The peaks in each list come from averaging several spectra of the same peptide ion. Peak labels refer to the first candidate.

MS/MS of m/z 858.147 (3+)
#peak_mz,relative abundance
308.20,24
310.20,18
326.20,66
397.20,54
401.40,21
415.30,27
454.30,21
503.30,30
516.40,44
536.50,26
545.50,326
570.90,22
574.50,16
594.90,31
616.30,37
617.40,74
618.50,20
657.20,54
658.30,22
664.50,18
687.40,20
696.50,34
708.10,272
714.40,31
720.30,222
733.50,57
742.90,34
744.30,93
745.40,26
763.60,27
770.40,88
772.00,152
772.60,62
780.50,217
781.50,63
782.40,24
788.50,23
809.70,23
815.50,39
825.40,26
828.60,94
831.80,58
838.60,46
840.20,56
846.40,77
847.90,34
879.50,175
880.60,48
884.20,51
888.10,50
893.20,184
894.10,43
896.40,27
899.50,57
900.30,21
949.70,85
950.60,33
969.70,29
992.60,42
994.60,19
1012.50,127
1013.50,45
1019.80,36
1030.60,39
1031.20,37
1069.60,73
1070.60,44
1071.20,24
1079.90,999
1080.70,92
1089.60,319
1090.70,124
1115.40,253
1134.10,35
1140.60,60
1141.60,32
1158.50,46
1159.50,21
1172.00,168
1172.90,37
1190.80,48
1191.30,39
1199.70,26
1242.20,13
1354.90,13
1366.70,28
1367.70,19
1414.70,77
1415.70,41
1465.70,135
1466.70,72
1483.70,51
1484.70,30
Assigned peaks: {"b3-H2O": 326.20, "b4-H2O": 397.20, "y3": 401.40, "b4": 415.30, "y4": 516.40, "y9++": 545.50, "y5": 617.40, "y5 iso1": 618.50, "y12++": 708.10, "y18+++": 720.30, "b7-H2O": 770.40, "y13++": 772.00, "y6": 780.50, "y6 iso1": 781.50, "b7": 788.50, "y14++": 828.60, "y7": 879.50, "y7 iso1": 880.60, "y15++": 893.20, "b8-H2O": 899.50, "y16++": 949.70, "y8": 992.60, "b9-H2O": 1012.50, "b9-H2O iso1": 1013.50, "b9": 1030.60, "y17++": 1031.20, "y18++": 1079.90, "y9": 1089.60, "y9 iso1": 1090.70, "y19++": 1115.40, "b10-H2O": 1140.60, "y20++": 1172.00, "b21++": 1199.70, "b12-H2O": 1366.70, "y12": 1414.70, "y12 iso1": 1415.70, "b13-H2O": 1465.70, "b13-H2O iso1": 1466.70}
Potential peptides:
1) ETIAPYLELKPEVPIVYTDLIR	almost certain, 99%
Residues the ladder does not order: E1-T2, P11-V13

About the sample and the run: Sample: Schizosaccharomyces pombe. Fragmentation method: CID. Fragment masses are of low resolution, good to about 0.5 m/z.